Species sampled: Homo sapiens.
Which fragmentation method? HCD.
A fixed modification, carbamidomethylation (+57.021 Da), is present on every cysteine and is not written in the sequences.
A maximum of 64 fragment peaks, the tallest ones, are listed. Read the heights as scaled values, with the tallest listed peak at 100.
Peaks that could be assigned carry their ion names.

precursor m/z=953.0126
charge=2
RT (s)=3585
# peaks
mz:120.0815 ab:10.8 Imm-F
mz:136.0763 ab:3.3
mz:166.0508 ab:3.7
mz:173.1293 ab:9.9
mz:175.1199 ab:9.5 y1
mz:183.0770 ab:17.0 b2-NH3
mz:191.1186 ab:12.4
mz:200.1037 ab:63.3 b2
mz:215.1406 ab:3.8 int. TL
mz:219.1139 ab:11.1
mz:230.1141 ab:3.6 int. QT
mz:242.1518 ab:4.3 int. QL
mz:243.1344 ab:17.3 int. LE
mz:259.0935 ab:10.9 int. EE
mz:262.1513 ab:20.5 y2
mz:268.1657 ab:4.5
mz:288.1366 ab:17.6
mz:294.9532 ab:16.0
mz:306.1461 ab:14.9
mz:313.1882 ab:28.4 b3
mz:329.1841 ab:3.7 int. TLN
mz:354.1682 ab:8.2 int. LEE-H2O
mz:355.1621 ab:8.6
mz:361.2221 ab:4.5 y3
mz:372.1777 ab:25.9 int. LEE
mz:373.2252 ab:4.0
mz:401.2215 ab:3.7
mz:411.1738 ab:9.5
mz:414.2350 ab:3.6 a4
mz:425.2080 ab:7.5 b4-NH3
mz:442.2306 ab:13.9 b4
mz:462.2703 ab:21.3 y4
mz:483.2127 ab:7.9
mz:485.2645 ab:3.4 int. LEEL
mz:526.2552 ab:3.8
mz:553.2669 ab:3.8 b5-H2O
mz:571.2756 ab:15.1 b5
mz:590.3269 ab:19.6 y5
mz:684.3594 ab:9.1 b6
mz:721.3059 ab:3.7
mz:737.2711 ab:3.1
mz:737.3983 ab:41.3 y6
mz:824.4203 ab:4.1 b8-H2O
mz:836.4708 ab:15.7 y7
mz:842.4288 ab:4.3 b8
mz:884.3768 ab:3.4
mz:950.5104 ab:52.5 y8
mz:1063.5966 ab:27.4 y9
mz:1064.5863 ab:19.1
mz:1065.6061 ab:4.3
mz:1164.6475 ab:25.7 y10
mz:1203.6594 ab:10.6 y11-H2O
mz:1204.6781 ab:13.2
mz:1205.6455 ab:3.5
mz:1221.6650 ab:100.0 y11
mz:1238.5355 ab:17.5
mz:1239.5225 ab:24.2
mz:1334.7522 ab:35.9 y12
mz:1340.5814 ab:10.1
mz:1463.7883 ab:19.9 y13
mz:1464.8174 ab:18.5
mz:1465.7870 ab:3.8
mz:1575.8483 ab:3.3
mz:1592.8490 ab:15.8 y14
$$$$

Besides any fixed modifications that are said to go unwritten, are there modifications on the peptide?
No modifications to list.

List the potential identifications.
1. AQLEELGTLNVFQTVSR - 0.99